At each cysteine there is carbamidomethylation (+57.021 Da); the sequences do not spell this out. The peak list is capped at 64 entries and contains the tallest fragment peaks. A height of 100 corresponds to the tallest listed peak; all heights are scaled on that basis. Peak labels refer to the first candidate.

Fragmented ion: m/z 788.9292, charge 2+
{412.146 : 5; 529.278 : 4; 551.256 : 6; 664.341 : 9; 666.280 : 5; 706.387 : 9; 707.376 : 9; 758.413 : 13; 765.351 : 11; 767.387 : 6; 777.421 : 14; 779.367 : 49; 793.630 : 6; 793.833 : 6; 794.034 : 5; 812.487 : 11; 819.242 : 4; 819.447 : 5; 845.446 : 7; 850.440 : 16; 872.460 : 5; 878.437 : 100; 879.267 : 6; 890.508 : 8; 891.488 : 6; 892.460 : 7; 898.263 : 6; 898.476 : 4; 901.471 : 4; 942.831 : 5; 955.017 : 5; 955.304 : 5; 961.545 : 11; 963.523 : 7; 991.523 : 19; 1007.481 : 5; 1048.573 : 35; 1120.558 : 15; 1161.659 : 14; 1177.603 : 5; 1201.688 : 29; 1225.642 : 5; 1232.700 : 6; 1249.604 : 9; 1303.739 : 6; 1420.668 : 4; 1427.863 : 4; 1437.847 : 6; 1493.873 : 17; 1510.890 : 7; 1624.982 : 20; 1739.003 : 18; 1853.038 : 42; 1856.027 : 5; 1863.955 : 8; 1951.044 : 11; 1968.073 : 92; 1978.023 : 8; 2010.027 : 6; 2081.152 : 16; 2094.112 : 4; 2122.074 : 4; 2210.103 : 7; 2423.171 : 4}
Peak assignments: y6 (706.387) | y7 +A (777.421) | y8 +L (890.508) | y9 +A (961.545) | y10 +S (1048.573) | y11 +L (1161.659) | y12 +A (1232.700) | y13 +A (1303.739) | b5 (529.278)
Leading candidate: WSAALSALAGFQINK (high)
Molecular formula: C73H113N19O20 | Calculated monoisotopic mass: 1575.8409 Da | Explained intensity: 13% | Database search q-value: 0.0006 | Organism: Flavobacterium johnsoniae

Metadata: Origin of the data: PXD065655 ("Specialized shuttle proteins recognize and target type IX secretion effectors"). The analysed material came from Flavobacterium johnsoniae. Sample conditions: strain: CJ1827 (streptomycin-resistant derivative of ATCC 17061); material: cell lysate; medium: Casitone Yeast Extract (CYE); extract: anti-GFP co-immunoprecipitation after DSSO cross-linking. Proteins were cut into peptides with trypsin. Mass spectrometer: Q Exactive Plus. Where isotope peaks gave a fragment's charge, it was converted to its singly charged m/z.